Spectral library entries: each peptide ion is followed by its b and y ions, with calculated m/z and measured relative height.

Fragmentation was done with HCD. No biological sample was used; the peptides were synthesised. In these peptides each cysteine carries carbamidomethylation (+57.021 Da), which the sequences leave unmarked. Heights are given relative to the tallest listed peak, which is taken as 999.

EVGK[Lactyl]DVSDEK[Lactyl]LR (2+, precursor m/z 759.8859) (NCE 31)
175.119 246 y1
229.118 128 b2
286.140 32 b3
288.203 133 y2
410.214 8 y6++
486.256 40 b4
488.319 101 y3
517.262 13 y8++
601.283 26 b5
617.362 271 y4
645.830 40 y10++
695.365 7 y11++
700.351 40 b6
732.389 194 y5
787.383 2 b7
819.421 999 y6
918.489 480 y7
1031.453 4 b9
1033.516 988 y8
1231.569 2 b10
1233.632 41 y9
1290.654 301 y10

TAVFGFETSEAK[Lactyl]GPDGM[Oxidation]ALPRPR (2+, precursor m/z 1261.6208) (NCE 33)
173.092 299 b2
175.119 999 y1
272.160 331 b3
272.172 405 y2
525.326 218 y4
913.504 691 y8
1140.521 279 b11

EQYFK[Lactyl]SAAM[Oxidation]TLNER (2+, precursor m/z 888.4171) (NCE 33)
175.119 328 y1
258.108 741 b2
304.162 69 y2
418.204 210 y3
421.172 236 b3
531.289 159 y4
568.240 34 b4
604.801 31 y10++
632.336 236 y5
779.372 191 y6
850.409 330 y7
921.446 365 y8
1008.478 999 y9
1208.594 437 y10
1355.662 236 y11
1518.726 133 y12

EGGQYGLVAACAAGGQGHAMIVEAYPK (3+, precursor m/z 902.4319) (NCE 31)
147.113 145 y1
187.071 105 b2
244.093 93 b3
244.166 999 y2
304.158 71 y5++
372.151 291 b4
407.229 281 y3
410.234 52 y7++
478.266 268 y4
535.215 65 b5
592.236 76 b6
607.309 82 y5
608.313 40 y11++
672.342 33 y12++
700.853 34 y13++
705.320 175 b7
706.377 146 y6
729.364 162 y14++
764.882 48 y15++
800.401 131 y16++
804.389 39 b8
819.461 68 y7
880.416 122 y17++
915.935 135 y18++
950.502 20 y8
951.453 400 y19++
1000.988 286 y20++
1021.539 56 y9
1057.530 60 y21++
1086.040 121 y22++
1106.494 14 b11
1158.598 67 y10
1167.572 108 y23++
1215.619 141 y11
1343.678 46 y12
1400.699 32 y13
1457.721 102 y14
1528.758 84 y15
1759.825 27 y17

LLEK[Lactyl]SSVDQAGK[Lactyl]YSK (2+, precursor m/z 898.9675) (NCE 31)
147.113 999 y1
227.175 686 b2
234.145 549 y2
356.218 272 b3
397.208 396 y3
427.224 226 y7++
556.334 207 b4
572.298 193 b10++
597.324 303 y4
643.366 28 b5
654.346 566 y5
721.362 477 y12++
725.383 358 y6
730.398 174 b6
842.425 232 y14++
853.441 276 y7
968.468 281 y8
1154.569 29 y10
1241.601 370 y11
1441.717 32 y12

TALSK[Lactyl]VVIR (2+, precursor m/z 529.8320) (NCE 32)
173.092 942 b2
175.119 536 y1
288.203 332 y2
343.732 139 y5++
373.208 55 b4
387.271 459 y3
442.776 22 b8++
443.790 178 y7++
479.308 29 y8++
486.340 335 y4
573.324 8 b5
686.456 242 y5
771.461 4 b7
773.488 999 y6
884.545 12 b8
886.572 774 y7
957.609 40 y8